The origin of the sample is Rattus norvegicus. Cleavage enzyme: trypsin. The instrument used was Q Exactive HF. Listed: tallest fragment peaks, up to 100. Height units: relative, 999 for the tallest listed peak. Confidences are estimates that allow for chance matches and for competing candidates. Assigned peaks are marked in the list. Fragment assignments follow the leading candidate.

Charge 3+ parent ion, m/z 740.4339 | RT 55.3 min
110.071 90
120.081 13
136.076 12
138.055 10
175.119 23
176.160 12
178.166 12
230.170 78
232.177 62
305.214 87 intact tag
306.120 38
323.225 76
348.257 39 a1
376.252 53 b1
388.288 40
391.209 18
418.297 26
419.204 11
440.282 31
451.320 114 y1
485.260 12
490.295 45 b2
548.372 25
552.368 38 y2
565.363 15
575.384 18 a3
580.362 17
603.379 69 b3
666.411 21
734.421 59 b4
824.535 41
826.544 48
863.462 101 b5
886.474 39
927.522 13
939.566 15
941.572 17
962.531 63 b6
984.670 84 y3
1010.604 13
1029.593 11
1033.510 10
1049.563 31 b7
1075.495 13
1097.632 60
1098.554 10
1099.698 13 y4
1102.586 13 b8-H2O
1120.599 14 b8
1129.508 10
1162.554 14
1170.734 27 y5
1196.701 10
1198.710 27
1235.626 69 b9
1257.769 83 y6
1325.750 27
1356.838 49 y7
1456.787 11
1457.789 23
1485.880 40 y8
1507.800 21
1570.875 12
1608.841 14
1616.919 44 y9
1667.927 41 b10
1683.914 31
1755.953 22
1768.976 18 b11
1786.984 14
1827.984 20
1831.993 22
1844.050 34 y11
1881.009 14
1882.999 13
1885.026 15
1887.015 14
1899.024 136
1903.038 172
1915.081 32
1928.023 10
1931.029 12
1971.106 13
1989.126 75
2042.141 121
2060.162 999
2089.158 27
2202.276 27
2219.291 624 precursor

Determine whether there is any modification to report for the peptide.
The answer is yes: a TMTpro tag on the N-terminus, a TMTpro tag on K10 and a TMTpro tag on K12.

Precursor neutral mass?
By the relation M = (m/z − 1.00728) × 3, M is 2218.280 Da.

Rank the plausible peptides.
[+304.2071]-ANLMEVSADK[+304.2071]TK[+304.2071], 0.99

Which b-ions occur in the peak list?
b1, b2, b3, b4, b5, b6, b7, b8, b9, b10 and b11.

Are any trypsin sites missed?
After K10; 1 in total.

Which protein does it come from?
Lupus La protein homolog (Ssb, P38656), residues 77 to 88.